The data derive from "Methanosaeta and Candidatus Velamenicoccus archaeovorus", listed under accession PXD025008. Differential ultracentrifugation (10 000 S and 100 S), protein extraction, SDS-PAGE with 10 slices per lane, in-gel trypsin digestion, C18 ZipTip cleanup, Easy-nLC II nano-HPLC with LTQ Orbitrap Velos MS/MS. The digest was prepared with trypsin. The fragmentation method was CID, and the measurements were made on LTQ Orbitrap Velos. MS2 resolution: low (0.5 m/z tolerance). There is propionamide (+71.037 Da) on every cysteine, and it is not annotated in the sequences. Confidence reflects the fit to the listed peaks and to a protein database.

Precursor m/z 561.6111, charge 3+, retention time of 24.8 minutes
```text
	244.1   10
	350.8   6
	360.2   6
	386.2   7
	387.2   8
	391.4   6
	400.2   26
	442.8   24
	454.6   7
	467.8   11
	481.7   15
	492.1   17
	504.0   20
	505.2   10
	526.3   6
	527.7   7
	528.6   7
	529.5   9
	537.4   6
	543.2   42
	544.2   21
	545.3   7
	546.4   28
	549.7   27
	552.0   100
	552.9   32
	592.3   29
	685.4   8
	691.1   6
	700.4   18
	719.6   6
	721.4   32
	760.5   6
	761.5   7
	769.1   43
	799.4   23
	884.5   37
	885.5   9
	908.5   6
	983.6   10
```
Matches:
1. GDKAEAQVYESTTGVK, 0.99
PTMs: none; Mass error: -2.6 ppm; Intensity explained: 46%; Bond coverage: 7 of 15; Order not shown by the fragments: G1-Q7, S11-T13
Assignments: b7^2+ 350.8 | y4-NH3 387.2 | b8-H2O^2+ 391.4 | b8^2+ 400.2 | y8^2+ 442.8 | b9^2+ 481.7 | b10^2+ 546.4 | y6 592.3 | b13^2+ 691.1 | b7 700.4 | b14^2+ 719.6 | y7 721.4 | b15^2+ 769.1 | b8 799.4 | y8 884.5 | y8 isotope 885.5 | y9 983.6